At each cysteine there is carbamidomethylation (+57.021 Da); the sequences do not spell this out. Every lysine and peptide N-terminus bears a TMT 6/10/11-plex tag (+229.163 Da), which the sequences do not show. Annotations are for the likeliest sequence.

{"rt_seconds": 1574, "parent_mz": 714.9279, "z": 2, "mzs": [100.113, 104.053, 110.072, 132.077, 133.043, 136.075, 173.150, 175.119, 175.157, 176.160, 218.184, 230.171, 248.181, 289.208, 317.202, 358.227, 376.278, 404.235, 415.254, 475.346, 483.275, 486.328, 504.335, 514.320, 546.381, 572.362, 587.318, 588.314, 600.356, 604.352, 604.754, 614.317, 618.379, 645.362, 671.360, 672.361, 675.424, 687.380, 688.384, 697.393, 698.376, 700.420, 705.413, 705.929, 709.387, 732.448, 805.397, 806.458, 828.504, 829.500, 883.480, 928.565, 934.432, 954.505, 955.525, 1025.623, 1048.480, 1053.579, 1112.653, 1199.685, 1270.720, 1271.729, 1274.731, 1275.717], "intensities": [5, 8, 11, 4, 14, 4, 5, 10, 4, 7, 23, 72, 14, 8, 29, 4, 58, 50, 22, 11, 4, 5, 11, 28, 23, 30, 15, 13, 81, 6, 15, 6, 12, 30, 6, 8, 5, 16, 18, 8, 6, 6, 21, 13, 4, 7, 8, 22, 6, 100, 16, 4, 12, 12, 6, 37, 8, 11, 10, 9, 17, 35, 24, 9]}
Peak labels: 230.171 = intact tag | 289.208 = a1 | 317.202 = b1 | 376.278 = y1 | 404.235 = b2 | 415.254 = y6^2 | 475.346 = y2 | 483.275 = b3-H2O | 546.381 = y3 | 572.362 = a4 | 600.356 = b4 | 675.424 = y4 | 705.929 = precursor-H2O^2 | 732.448 = y5 | 829.500 = y6 | 883.480 = b7 | 928.565 = y7 | 954.505 = b8 | 1025.623 = y8 | 1053.579 = b9 | 1112.653 = y9
Plausible peptides: {"SSPVPGEAVK": "99%"}
PTMs: only the fixed ones; Elemental formula: C58[13C]8H111N13[15N]2O19; Monoisotopic mass: 1427.8390 Da; Mass error: +1.6 ppm; Explained intensity: 54%; Bond coverage: 9 of 9; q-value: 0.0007; Organism: Rattus norvegicus; Observed mass: 1427.841 Da; Termini: one end was not made by the enzyme; Order taken from the database: none

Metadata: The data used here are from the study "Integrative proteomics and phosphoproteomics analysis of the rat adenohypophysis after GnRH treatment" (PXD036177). organism=Rattus norvegicus. Sample conditions: material: adenohypophysis; multiplexed conditions: negative control and GnRH (gonadorelin) treated. Protease used: trypsin. Acquisition: HCD on Q Exactive HF.